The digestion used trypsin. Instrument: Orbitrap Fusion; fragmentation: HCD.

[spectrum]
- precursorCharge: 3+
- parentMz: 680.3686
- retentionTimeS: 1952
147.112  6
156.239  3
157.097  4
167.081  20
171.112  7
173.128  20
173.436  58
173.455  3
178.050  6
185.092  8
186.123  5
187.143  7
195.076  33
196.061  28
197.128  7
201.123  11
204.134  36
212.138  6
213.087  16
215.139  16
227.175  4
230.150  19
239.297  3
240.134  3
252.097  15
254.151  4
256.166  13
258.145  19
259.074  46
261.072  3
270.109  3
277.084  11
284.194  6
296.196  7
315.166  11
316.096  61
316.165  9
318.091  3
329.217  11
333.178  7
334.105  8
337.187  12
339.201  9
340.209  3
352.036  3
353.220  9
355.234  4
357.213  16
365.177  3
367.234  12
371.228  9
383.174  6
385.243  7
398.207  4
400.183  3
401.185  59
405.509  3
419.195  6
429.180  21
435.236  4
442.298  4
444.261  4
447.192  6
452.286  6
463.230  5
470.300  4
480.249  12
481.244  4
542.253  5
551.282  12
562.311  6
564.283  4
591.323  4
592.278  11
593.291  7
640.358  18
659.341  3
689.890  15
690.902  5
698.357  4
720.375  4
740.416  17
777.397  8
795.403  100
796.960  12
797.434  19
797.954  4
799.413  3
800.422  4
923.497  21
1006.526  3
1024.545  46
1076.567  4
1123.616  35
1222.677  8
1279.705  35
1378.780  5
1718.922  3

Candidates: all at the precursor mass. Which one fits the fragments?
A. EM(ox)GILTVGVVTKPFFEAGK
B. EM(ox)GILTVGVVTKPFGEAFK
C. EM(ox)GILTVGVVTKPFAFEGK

C = EM(ox)GILTVGVVTKPFAFEGK. Count the b and y ions that match: 20 for A, 19 for B and 22 for C.

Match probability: 99%
Ions assigned: 147.11 is y1, 157.10 is VG internal, 171.11 is GI internal, 173.13 is TV-CO internal, 186.12 is y2-H2O, 187.14 is LT-CO internal, 197.13 is LT-H2O internal, 201.12 is TV internal, 204.13 is y2, 212.14 is TK-H2O internal, 213.09 is b2-CH4SO, 215.14 is LT internal, 227.18 is IL internal, 230.15 is TK internal, 240.13 is TVG-H2O internal, 256.17 is VGV internal, 258.15 is TVG internal, 259.07 is b2-H2O, 270.11 is b3-CH4SO, 277.08 is b2, 284.19 is GIL internal, 315.17 is y3-H2O, 316.10 is b3-H2O, 316.17 is PFA internal, 329.22 is VTK internal, 333.18 is y3, 334.11 is b3, 355.23 is VGVV internal, 357.21 is TVGV internal, 371.23 is LTVG internal, 385.24 is GILT internal, 398.21 is y7^2, 419.20 is a4, 429.18 is b4-H2O, 444.26 is KPFA internal, 447.19 is b4, 463.23 is PFAF internal, 480.25 is y4, 542.25 is b5-H2O, 551.28 is y5, 562.31 is y10^2, 592.28 is PFAFE internal, 640.36 is y12^2, 689.89 is y13^2, 698.36 is y6, 740.42 is y14^2, 777.40 is y7-H2O, 795.40 is y7, 796.96 is y15^2, 799.41 is b8-H2O, 923.50 is y8, 1006.53 is y9-H2O, 1024.55 is y9, 1123.62 is y10, 1222.68 is y11, 1279.71 is y12, 1378.78 is y13